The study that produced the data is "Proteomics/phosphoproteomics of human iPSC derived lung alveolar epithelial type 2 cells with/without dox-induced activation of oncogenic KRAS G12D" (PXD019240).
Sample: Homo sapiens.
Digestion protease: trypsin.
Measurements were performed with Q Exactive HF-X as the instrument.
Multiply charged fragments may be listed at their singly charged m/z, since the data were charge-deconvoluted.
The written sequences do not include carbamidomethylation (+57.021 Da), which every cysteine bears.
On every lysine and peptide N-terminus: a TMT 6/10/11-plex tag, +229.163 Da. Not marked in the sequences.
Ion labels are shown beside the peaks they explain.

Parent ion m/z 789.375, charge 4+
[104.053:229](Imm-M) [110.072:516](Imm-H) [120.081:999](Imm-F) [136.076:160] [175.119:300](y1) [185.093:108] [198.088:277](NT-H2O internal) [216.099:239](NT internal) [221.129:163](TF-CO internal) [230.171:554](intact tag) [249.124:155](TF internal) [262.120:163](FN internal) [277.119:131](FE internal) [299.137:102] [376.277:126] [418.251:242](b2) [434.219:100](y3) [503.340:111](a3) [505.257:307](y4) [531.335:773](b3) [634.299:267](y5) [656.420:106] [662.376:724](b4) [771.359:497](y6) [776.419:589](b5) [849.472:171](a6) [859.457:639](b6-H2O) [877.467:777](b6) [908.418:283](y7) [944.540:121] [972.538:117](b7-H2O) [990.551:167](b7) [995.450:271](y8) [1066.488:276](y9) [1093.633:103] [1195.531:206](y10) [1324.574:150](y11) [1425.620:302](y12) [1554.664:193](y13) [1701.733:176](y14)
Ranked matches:
- STLMNTLFNTTFETEEASHHEACVR, 99%
Modified residues: only the fixed ones; Chemical formula: C131[13C]4H209N36[15N]O46S2; Calculated monoisotopic mass: 3153.4698 Da; Bond coverage: 19 of 24; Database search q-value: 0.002; Protein match: Septin-8 (SEPTIN8, Q92599); Taxon: Homo sapiens; Stretches of unproven order: S1-T2, F8-T11, C23-V24